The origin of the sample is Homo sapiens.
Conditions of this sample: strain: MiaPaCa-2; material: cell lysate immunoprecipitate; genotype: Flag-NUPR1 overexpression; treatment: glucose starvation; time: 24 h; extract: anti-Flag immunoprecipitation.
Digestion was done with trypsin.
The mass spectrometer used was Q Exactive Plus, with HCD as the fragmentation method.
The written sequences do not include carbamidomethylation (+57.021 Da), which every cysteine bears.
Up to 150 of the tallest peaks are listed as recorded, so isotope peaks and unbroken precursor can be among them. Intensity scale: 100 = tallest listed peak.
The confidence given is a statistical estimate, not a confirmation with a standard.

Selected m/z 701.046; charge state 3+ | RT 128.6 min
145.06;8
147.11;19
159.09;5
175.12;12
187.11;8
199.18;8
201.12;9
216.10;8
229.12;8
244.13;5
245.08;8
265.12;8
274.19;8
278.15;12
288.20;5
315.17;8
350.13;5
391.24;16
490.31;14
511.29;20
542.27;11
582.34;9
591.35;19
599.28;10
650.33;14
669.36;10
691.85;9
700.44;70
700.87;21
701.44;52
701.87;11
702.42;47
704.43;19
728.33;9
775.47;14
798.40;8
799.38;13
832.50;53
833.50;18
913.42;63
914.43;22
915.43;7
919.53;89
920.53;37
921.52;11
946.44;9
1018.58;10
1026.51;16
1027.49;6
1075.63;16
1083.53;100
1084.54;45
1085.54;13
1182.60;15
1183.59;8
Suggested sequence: KGEPVSAEDLGVSGALTVLMK
Estimated confidence: almost certain, 99%
Other candidates: none
Mods: none
Molecular formula: C91H157N23O31S
Calculated monoisotopic mass: 2100.1137 Da
Intensity explained: 67%
Backbone bonds with an ion: 16 of 20
From protein: C-1-tetrahydrofolate synthase, cytoplasmic (MTHFD1, P11586)
Protein positions: 596-616
Protein's organism: Homo sapiens
Neutral mass: 2100.116 Da
Order taken from the database: K1-E3, P4-V5, S6-A7
Ions assigned: 147.11 y1+ +K, 278.15 y2+ +M, 391.24 y3+ +L, 490.31 y4+ +V, 591.35 y5+ +T, 704.43 y6+ +L, 775.47 y7+ +A, 832.50 y8+ +G, 919.53 y9+ +S, 1018.58 y10+ +V, 1075.63 y11+ +G, 315.17 b3+ +KGE, 511.29 b5+ +PV, 669.36 b7+ +SA, 798.40 b8+ +E, 913.42 b9+ +D, 1026.51 b10+ +L, 1083.53 b11+ +G, 542.27 b11++, 1182.60 b12+ +V, 145.06 int. SG, 187.11 int. VS, 201.12 int. TV, 216.10 int. SGA, 229.12 int. DL, 244.13 int. GVS, 245.08 int. ED, 833.50 y8+ 13C, 914.43 b9+ 13C, 915.43 b9+ 13C2, 920.53 y9+ 13C, 1084.54 b11+ 13C, 1085.54 b11+ 13C2